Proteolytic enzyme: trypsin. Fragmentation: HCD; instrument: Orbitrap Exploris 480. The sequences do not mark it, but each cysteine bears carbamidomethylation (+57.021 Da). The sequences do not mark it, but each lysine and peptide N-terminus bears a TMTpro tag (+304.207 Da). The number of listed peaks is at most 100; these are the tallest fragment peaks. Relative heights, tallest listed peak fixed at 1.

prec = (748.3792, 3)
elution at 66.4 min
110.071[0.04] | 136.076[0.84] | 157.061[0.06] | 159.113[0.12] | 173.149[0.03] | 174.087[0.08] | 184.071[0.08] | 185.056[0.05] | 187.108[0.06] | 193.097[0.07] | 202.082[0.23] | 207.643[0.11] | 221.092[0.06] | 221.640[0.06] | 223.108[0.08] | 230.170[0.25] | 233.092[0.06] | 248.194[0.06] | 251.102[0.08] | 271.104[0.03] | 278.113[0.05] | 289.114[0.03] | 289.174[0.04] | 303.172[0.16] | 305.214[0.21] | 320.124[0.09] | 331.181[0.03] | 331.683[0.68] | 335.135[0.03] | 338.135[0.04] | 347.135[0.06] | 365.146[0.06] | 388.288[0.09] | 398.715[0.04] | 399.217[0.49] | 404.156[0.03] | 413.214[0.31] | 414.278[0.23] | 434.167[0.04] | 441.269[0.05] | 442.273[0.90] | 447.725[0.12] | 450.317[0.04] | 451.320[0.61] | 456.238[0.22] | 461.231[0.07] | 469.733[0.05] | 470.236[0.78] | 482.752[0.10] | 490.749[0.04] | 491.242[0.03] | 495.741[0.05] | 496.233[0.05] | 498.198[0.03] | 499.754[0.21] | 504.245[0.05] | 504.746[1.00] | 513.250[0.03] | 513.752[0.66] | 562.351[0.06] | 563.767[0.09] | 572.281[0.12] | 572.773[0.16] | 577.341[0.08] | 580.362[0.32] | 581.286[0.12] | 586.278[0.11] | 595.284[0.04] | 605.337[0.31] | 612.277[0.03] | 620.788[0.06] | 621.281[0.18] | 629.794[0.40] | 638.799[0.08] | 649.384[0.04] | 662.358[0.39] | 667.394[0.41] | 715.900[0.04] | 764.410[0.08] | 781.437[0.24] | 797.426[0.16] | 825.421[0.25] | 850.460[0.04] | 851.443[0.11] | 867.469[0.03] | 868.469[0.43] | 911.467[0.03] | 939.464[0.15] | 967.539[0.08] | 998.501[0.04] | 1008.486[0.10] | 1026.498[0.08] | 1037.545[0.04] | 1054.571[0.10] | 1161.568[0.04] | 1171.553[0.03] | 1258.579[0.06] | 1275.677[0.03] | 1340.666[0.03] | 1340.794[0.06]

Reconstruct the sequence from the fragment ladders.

With a charge of 3+, the precursor at m/z 748.3792 amounts to 2242.116 Da as a neutral molecule.

Here is the y series, read from the C-terminus and starting from water plus a proton (19.018):
y1 451.320: +432.302 = K(+304.21)
y2 580.362: +129.042 = E
y3 667.394: +87.032 = S
y4 781.437: +114.043 = N
y5 868.469: +87.032 = S
y6 967.539: +99.070 = V
y7 1054.571: +87.032 = S
Subtracting the last y ion from MH+: 1188.55 = a gap, left open

We read the b series from the N-terminus, starting from a proton (1.007):
b1 442.273: +441.266 = H with the terminal +304.21
b2 605.337: +163.064 = Y
b3 662.358: +57.021 = G
b4 825.421: +163.063 = Y
b5 939.464: +114.043 = N
b6 1026.498: +87.034 = S

The complement of y 1054.571 lies 163.06 from b 1026.498: Y

Peptide match HYGYNSYSVSNSEK; calc. mass 2242.115 Da.

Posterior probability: 0.99
Fragment annotation: 110.071 imm H, 136.076 imm Y, 159.113 internal SV-28, 174.087 internal NS-28, 184.071 internal NS-18, 187.108 internal SV, 193.097 internal YG-28, 202.082 internal NS, 221.092 internal YG, 221.640 b1^2, 223.108 internal SY-28, 233.092 internal SY-18, 251.102 internal SY, 271.104 internal SNS-18, 278.113 internal YN, 289.114 internal SNS, 303.172 b2^2, 305.214 intact tag, 320.124 internal SYS-18, 331.683 b3^2, 335.135 internal GYN, 338.135 internal SYS, 347.135 internal YNS-18, 365.146 internal YNS, 413.214 b4^2, 414.278 a1, 442.273 b1, 451.320 y1, 461.231 b5-18^2, 470.236 b5^2, 498.198 internal YGYN, 504.746 b6-18^2, 513.752 b6^2, 562.351 y2-18, 577.341 a2, 580.362 y2, 586.278 b7-18^2, 595.284 b7^2, 605.337 b2, 629.794 b8-18^2, 638.799 b8^2, 649.384 y3-18, 662.358 b3, 667.394 y3, 764.410 y4-17, 781.437 y4, 797.426 a4, 825.421 b4, 850.460 y5-18, 851.443 y5-17, 868.469 y5, 911.467 a5, 939.464 b5, 967.539 y6, 998.501 a6, 1008.486 b6-18, 1026.498 b6, 1037.545 y7-17, 1054.571 y7, 1171.553 b7-18, 1258.579 b8-18